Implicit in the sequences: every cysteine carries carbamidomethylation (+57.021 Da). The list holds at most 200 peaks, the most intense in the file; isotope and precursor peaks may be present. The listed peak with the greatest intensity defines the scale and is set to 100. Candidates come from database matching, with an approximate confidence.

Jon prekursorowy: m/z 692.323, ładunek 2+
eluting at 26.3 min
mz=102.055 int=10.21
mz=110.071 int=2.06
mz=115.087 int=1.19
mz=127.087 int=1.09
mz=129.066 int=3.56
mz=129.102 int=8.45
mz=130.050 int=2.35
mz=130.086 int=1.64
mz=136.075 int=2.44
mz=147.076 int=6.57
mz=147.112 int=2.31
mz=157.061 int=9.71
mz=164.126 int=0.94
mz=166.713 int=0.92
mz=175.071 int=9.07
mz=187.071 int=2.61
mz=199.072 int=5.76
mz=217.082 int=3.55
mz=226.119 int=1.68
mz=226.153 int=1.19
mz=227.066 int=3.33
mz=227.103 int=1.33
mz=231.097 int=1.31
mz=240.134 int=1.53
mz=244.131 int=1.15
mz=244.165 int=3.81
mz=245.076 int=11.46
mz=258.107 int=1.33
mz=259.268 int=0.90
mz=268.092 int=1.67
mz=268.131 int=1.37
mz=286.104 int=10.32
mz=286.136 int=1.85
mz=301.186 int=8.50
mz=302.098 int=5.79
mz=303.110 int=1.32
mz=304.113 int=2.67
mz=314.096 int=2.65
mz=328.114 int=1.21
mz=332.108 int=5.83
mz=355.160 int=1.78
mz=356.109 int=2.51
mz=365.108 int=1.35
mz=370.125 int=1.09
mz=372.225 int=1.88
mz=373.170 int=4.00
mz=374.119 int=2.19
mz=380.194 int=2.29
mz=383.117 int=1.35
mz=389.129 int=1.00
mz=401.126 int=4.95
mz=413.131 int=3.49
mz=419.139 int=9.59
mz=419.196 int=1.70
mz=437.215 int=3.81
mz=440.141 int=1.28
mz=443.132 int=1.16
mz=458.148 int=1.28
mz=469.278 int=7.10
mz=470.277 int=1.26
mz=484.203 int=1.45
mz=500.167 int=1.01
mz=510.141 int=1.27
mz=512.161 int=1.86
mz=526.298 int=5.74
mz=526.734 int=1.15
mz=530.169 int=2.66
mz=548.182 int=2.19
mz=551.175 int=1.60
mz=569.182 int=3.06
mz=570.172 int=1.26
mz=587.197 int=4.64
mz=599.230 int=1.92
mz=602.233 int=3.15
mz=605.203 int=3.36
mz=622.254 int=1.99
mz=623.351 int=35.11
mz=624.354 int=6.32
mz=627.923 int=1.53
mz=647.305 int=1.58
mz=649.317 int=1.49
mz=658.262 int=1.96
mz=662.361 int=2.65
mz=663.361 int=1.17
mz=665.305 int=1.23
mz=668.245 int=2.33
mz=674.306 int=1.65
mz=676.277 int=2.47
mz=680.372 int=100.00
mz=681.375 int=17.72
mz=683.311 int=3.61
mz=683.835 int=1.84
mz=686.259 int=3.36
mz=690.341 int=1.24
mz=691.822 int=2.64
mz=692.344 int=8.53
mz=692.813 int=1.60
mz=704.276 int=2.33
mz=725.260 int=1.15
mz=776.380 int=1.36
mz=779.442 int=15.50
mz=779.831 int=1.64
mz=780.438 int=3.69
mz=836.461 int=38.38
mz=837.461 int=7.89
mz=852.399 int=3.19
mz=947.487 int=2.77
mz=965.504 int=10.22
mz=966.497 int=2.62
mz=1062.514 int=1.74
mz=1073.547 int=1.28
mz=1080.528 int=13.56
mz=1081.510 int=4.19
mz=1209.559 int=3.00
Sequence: SSEDEGVGPGPAGPK (confident)
Molecular formula: C57H90N16O24
Theoretical neutral mass: 1382.6314 Da
Explained intensity: 79%
Bonds covered: 13 of 14
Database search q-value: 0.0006
Protein: Microtubule-associated serine/threonine-protein kinase 3 (MAST3, O60307)
Location: 792-806
Peptide ends: one end was not made by the enzyme
Residues whose order the peaks leave open: none
Interpreted peaks: immonium E at 102.055, AG internal at 129.066, y1-H2O at 129.102, y1-NH3 at 130.086, a2 at 147.076, y1 at 147.112, b2-H2O at 157.061, b2 at 175.071, EG internal at 187.071, SE-H2O internal at 199.072, SE internal at 217.082, GPA internal at 226.119, y2-H2O at 226.153, ED-H2O internal at 227.066, y2 at 244.165, ED internal at 245.076, b3-H2O at 286.104, y3 at 301.186, DEG internal at 302.098, b3 at 304.113, SED-H2O internal at 314.096, SED internal at 332.108, EDE-H2O internal at 356.109, y4 at 372.225, EDE internal at 374.119, PGPAG internal at 380.194, b4-H2O at 401.126, b4 at 419.139, y5 at 469.278, y5 isotope at 470.277, y6 at 526.298, b5-H2O at 530.169, b5 at 548.182, b6-H2O at 587.197, b6 at 605.203, y7 at 623.351, y7 isotope at 624.354, a7 at 676.277, y8 at 680.372, y8 isotope at 681.375, parent-H2O²⁺ at 683.311, b7-H2O at 686.259, b7 at 704.276, y9 at 779.442, y9 isotope at 780.438, y10 at 836.461, y10 isotope at 837.461, y11-H2O at 947.487, y11 at 965.504, y12-H2O at 1062.514, y12 at 1080.528

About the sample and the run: Species sampled: Homo sapiens. Sarkosyl-insoluble pellets dissolved in hexafluoroisopropanol, dried, reduced/alkylated in urea, digested with Lys-C then trypsin, desalted on C18/Poros R3 stage tips; label-free LC-MS/MS on Q Exactive Plus Orbitrap. Conditions of this sample: material: brain; extract: sarkosyl-insoluble fraction; method: label-free LC-MS/MS, Q Exactive Plus. The proteins had been digested by trypsin. Fragment ions were generated by HCD.